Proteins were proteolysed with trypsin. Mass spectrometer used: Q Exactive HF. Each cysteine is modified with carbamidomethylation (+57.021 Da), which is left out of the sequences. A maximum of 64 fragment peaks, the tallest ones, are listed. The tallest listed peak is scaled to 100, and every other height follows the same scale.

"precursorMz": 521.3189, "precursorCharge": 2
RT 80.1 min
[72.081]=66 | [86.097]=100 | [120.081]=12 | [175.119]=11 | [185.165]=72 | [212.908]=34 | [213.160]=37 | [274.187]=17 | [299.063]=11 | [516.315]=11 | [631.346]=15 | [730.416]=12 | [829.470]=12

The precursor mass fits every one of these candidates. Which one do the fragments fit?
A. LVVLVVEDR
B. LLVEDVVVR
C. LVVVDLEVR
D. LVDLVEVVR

C.

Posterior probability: 0.99
Fragment annotation: {"Imm-V": 72.081, "Imm-L/I": 86.097, "y1": 175.119, "a2": 185.165, "b2": 213.160, "y2": 274.187, "y4": 516.315, "y5": 631.346, "y6": 730.416, "y7": 829.470}